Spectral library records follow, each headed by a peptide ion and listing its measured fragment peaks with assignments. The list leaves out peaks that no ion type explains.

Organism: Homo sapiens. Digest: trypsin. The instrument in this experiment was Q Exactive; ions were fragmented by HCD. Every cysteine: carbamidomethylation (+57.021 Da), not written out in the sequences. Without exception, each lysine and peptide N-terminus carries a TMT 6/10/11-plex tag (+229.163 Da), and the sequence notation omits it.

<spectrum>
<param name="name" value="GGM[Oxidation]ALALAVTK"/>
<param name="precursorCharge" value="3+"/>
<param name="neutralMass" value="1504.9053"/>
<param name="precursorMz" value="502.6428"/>
<mass_to_charge>157.134 185.128 201.124 230.170 344.213 376.276 427.250 477.323 491.248 498.288 534.290 562.286 576.392 611.371 647.373 647.428 675.370 682.408 718.411 746.406 760.513 795.495</mass_to_charge>
<rel_int>9 8 7 57 11 75 6 97 26 14 12 100 42 15 8 35 36 23 7 70 7 7</rel_int>
<label>"internal AL-CO" "internal AL" "internal VT" "tag ion" "b2" "y1" "b3-CH4SO" "y2" "b3" "b4-CH4SO" "a4" "b4" "y3" "b5-CH4SO" "a5" "y4" "b5" "b6-CH4SO" "a6" "b6" "y5" "b7-CH4SO"</label>
</spectrum>
Confidence: almost certain